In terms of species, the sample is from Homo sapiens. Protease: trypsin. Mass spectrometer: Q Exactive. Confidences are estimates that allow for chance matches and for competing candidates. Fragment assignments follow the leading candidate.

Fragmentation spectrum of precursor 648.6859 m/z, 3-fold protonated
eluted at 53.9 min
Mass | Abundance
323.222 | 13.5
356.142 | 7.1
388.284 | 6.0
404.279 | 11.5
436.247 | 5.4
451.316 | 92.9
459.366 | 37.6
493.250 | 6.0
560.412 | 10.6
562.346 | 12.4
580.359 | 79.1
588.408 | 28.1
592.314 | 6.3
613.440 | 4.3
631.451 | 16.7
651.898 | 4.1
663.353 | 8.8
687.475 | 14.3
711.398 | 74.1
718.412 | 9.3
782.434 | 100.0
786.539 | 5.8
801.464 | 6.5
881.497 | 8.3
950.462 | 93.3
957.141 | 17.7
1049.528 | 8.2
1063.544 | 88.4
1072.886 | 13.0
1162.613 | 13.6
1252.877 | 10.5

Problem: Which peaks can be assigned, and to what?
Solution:
- y1 +K(tmtpro), 451.316
- y2 +E, 580.359
- y3 +M, 711.398
- y4 +A, 782.434
- y5 +V, 881.497
- b5, 493.250
- b6 +V, 592.314
- b7 +A, 663.353
- b10 +TDA, 950.462
- b11 +L, 1063.544
- b12 +V, 1162.613
- y2-H2O, 562.346

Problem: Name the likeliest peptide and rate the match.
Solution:
- GLGHQVATDALVAMEK(tmtpro) (very high, 99%)

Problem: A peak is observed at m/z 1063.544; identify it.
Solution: The ion at m/z 1063.544 is b11, corresponding to the first 11 residues (GLGHQVATDAL), charge 1+.

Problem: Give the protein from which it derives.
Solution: RNA-splicing ligase RtcB homolog (RTCB, Q9Y3I0), residues 264 to 279.

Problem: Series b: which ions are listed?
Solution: b5, b6, b7, b10, b11 and b12.

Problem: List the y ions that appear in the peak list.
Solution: y1, y2, y3, y4 and y5.